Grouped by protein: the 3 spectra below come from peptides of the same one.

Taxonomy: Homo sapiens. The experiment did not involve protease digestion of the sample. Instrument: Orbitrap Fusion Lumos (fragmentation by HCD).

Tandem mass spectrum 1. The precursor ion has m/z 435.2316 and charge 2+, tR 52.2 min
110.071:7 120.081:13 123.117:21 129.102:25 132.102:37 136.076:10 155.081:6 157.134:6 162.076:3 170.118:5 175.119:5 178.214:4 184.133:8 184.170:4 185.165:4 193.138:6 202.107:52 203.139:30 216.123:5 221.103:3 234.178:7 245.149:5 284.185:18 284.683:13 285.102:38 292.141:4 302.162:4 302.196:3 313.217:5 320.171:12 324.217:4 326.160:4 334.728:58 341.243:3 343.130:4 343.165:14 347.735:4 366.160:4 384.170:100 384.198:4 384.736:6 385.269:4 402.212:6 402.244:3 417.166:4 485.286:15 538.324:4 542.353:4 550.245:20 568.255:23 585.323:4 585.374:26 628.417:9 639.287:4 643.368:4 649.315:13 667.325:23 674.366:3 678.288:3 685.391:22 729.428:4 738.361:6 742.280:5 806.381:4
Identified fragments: 132.102 (y1 +L) | 203.139 (y2 +A) | 285.102 (b2 +M(ox)H) | 384.170 (b3 +V) | 568.255 (b5 +PS) | 667.325 (b6 +V) | 738.361 (b7 +A) | 221.103 (b2-CH4SO) | 320.171 (b3-CH4SO) | 366.160 (b3-H2O) | 550.245 (b5-H2O) | 649.315 (b6-H2O) | 674.366 (b7-CH4SO) | 110.071 (imm. H)
Suggested sequence: M(ox)HVPSVAL (confidence 99%)

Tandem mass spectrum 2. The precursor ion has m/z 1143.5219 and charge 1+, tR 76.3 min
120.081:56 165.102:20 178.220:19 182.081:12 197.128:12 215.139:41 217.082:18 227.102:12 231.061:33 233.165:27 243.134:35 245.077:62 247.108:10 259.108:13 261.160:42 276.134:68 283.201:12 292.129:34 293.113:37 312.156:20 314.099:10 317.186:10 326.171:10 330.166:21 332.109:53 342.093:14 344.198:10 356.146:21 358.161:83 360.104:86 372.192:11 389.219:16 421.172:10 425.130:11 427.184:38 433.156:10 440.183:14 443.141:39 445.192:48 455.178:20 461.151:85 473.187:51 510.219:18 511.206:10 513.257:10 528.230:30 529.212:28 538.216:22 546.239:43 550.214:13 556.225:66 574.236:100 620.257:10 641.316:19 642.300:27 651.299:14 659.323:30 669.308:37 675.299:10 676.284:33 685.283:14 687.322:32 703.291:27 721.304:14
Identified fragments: 182.081 (y1 +Y) | 215.139 (b2 +LT) | 330.166 (b3 +D) | 445.192 (b4 +D) | 574.236 (b5 +E) | 687.322 (b6 +L) | 292.129 (y2-H2O) | 427.184 (b4-H2O) | 556.225 (b5-H2O) | 669.308 (b6-H2O) | 546.239 (a5) | 659.323 (a6) | 314.099 (internal TDD-H2O) | 332.109 (internal TDD) | 342.093 (internal DDE-H2O) | 358.161 (internal DEL) | 360.104 (internal DDE) | 389.219 (internal LFQ) | 461.151 (internal TDDE) | 473.187 (internal DDEL) | 120.081 (imm. F)
Suggested sequence: LTDDELFQY (confidence 99%)

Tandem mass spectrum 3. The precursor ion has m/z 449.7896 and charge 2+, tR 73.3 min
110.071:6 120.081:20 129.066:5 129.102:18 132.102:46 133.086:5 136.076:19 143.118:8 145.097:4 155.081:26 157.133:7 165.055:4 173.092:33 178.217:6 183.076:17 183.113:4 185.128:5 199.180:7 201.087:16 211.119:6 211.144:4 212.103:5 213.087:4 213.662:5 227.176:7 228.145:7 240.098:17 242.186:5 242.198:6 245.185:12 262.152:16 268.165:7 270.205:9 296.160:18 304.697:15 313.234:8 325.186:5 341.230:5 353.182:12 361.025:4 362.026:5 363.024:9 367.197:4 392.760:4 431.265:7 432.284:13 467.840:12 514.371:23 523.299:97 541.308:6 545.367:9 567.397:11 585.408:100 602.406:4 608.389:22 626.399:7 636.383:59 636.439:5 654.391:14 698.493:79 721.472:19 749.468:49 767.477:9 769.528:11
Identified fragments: 132.102 (y1 +L) | 245.185 (y2 +L) | 514.371 (y4 +RL) | 585.408 (y5 +A) | 698.493 (y6 +L) | 769.528 (y7 +A) | 201.087 (b2 +EA) | 541.308 (b5 +LAR) | 654.391 (b6 +L) | 767.477 (b7 +L) | 227.176 (y2-H2O) | 183.076 (b2-H2O) | 296.160 (b3-H2O) | 367.197 (b4-H2O) | 523.299 (b5-H2O) | 262.152 (b5-H2O(2+)) | 636.383 (b6-H2O) | 749.468 (b7-H2O) | 173.092 (a2) | 626.399 (a6) | 157.133 (internal AL-CO) | 185.128 (internal AL) | 228.145 (internal AR) | 341.230 (internal LAR)
Suggested sequence: EALARLLL (confidence 99%)

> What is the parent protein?
Phosphatidylinositol 4,5-bisphosphate 3-kinase catalytic subunit delta isoform (PIK3CD, O00329).

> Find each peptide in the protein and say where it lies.
EALARLLL (544-551), LTDDELFQY (603-611), MHVPSVAL (655-662).

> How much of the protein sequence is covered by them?
25 of its 1044 residues (2%).